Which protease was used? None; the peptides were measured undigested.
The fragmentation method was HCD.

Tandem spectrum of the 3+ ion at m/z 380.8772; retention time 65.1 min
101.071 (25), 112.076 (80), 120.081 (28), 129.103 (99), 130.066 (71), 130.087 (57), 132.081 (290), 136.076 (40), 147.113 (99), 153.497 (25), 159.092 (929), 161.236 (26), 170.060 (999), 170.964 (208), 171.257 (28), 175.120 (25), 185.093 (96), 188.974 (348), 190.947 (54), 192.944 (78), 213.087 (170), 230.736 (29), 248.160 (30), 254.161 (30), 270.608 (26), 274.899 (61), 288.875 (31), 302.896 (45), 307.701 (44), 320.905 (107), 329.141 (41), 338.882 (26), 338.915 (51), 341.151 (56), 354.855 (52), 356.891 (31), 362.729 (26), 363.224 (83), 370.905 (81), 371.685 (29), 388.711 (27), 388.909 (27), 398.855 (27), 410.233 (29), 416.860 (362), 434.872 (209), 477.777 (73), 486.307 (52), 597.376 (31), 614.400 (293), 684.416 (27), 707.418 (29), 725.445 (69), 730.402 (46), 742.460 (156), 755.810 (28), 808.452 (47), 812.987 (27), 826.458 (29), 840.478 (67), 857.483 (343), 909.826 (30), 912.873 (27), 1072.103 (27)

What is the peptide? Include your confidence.
WPDQPRITK
Certainty: 99%
Also possible: none in contention

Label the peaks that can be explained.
{"immonium W": 159.092, "y7": 857.483, "y5": 614.400, "y6": 742.460, "y1": 147.113, "y1-H2O": 129.103, "y6-NH3 2+": 363.224, "y8 2+": 477.777, "y1-NH3": 130.087, "y5 2+": 307.701, "y5-NH3": 597.376, "y2": 248.160, "y6-H2O 2+": 362.729, "immonium Q": 101.071}